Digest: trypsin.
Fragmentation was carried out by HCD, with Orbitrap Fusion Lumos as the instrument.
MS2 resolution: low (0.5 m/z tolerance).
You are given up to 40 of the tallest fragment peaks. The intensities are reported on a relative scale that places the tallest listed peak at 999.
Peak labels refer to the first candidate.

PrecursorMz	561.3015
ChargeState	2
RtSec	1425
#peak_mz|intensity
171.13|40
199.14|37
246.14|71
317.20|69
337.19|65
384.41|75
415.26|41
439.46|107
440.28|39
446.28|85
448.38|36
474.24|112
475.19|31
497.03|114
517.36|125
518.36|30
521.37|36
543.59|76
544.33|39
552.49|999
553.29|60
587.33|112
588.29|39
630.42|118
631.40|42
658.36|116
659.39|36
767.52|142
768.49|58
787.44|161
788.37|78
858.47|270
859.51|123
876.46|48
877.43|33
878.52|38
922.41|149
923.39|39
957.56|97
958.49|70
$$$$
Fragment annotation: precursor-H2O 2+ at 552.49, b8-H2O at 858.47, b7-H2O at 787.44, y7 at 767.52, y5 at 517.36, b8-H2O M+1 at 859.51, y6 at 630.42, b6-H2O at 658.36, y9 2+ at 497.03, b5-H2O at 587.33, b4-H2O at 474.24, y8-H2O 2+ at 439.46, b9-H2O at 957.56, y4 at 446.28, y7 2+ at 384.41, y2 at 246.14, y3 at 317.20, b3-H2O at 337.19, y7 M+1 at 768.49, b8 at 876.46, y6 M+1 at 631.40, y8-NH3 at 878.52, a2 at 199.14, y8 2+ at 448.38, y5 M+1 at 518.36
Plausible peptides:
- EPQHLAEAVK [99%]
Monoisotopic mass: 1120.5877 Da
Precursor mass error: +0.7 ppm
Intensity explained: 80%
Cleavages seen: 8 of 9
Residues the ladder does not order: V9-K10